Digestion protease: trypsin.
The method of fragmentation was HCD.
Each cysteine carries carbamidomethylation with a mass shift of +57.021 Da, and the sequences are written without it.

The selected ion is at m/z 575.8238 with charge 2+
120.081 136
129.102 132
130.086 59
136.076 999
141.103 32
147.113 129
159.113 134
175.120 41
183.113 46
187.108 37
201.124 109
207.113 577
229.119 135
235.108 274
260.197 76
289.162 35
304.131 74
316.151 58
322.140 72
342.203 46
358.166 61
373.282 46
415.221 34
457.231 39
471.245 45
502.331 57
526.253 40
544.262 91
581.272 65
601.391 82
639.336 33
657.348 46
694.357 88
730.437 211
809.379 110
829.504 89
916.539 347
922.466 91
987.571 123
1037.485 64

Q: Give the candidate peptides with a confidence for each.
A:
#1 YASVEVEIIK	high, 99%

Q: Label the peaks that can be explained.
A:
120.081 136 n/a
129.102 132 y1-H2O
130.086 59 y1-NH3
136.076 999 imm. Y
141.103 32 n/a
147.113 129 y1
159.113 134 internal SV-CO
175.120 41 n/a
183.113 46 n/a
187.108 37 internal SV
201.124 109 internal VE-CO
207.113 577 a2
229.119 135 internal VE
235.108 274 b2
260.197 76 y2
289.162 35 n/a
304.131 74 b3-H2O
316.151 58 internal SVE
322.140 72 b3
342.203 46 internal VEI
358.166 61 n/a
373.282 46 y3
415.221 34 internal SVEV
457.231 39 internal VEVE
471.245 45 internal EVEI
502.331 57 y4
526.253 40 n/a
544.262 91 n/a
581.272 65 n/a
601.391 82 y5
639.336 33 n/a
657.348 46 n/a
694.357 88 n/a
730.437 211 y6
809.379 110 n/a
829.504 89 y7
916.539 347 y8
922.466 91 n/a
987.571 123 y9
1037.485 64 n/a